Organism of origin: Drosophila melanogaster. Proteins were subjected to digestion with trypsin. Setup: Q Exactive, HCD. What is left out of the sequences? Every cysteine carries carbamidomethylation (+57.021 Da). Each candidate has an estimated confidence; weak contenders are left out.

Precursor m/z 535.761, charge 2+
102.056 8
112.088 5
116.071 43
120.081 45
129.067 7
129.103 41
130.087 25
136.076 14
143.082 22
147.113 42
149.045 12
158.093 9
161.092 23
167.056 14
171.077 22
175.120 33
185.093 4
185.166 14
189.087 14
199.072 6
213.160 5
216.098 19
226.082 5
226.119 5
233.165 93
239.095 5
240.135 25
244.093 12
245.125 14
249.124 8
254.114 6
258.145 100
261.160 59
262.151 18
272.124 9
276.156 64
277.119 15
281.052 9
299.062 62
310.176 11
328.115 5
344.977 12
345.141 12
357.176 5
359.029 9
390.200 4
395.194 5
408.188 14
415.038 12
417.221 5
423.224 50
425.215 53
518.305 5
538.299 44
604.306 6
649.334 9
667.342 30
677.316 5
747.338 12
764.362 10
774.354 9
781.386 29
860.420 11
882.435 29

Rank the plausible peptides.
STTNEIYSR
Est. probability: 99%
Runners-up: none close

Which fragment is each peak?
[(102.056, "Imm-E"), (112.088, "Imm-R-NH3"), (136.076, "Imm-Y"), (158.093, "y1-NH3"), (161.092, "a2"), (171.077, "b2-H2O"), (175.120, "y1"), (189.087, "b2"), (245.125, "y2-NH3"), (262.151, "y2"), (272.124, "b3-H2O"), (345.141, "internal TNE"), (357.176, "internal NEI"), (408.188, "y3-NH3"), (425.215, "y3"), (538.299, "y4"), (649.334, "y5-H2O"), (667.342, "y5"), (764.362, "y6-NH3"), (781.386, "y6"), (882.435, "y7")]

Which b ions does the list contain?
b2.

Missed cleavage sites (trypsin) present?
None present.

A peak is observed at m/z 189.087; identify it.
That peak, m/z 189.087, is b2: the first 2 residues (ST), charge 1+.